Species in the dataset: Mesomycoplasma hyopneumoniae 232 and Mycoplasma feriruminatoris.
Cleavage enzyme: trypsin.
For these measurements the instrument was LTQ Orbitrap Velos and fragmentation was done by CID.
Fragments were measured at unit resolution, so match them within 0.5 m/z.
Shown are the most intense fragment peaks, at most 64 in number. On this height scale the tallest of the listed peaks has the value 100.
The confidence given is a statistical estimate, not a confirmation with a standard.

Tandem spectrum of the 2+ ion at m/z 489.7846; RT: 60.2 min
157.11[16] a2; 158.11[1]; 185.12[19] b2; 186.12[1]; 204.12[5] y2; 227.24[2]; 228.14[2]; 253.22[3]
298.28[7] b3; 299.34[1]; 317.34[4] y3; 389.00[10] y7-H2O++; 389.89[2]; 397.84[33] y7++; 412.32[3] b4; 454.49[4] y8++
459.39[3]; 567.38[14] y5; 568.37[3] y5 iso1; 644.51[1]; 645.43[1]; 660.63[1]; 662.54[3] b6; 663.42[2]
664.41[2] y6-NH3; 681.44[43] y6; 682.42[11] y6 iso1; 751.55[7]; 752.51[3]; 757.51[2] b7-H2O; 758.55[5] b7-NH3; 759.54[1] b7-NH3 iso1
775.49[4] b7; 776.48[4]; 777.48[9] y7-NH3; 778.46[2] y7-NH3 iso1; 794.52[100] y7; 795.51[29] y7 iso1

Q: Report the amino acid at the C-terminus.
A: K = lysine.

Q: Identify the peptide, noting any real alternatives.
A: AIINSYLGK
Est. probability: 99%

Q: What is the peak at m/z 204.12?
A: The identity of the m/z 204.12 peak is y2: the last 2 residues (GK), charge 1+.